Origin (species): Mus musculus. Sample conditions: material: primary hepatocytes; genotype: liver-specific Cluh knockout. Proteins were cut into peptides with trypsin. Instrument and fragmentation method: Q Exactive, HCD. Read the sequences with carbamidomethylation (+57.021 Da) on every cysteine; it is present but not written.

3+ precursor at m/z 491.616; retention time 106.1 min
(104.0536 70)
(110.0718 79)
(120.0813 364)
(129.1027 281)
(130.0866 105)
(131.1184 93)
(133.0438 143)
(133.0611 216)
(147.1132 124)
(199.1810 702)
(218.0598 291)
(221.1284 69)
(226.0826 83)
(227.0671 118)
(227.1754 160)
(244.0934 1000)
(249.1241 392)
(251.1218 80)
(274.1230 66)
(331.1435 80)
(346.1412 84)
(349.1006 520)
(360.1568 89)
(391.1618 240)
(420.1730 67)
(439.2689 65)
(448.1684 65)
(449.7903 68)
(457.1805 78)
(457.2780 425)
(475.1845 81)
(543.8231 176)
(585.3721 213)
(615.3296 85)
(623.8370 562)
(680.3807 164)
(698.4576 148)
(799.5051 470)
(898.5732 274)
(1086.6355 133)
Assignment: ILCGMVTIKPNVK
Conf.: very high
Alternative assignments: none found
Mods: only the fixed ones
Bond coverage: 9 of 12
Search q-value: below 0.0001
Protein: Flavin-containing monooxygenase 3 (Fmo3, P97501)
Order not shown by the fragments: G4-M5, P10-V12
Fragment annotation: {"104.0536": "M immonium", "129.1027": "y1-H2O", "130.0866": "y1-NH3", "133.0438": "C(cam) immonium", "147.1132": "y1", "199.1810": "a2", "218.0598": "int. CG", "227.1754": "b2", "274.1230": "int. LC", "331.1435": "int. LCG", "349.1006": "int. CGM", "439.2689": "y4-H2O", "448.1684": "int. CGMV", "449.7903": "y8++", "457.2780": "y4", "543.8231": "y10++", "585.3721": "y5", "615.3296": "y11-NH3++", "623.8370": "y11++", "680.3807": "y12++", "698.4576": "y6", "799.5051": "y7", "898.5732": "y8", "1086.6355": "y10"}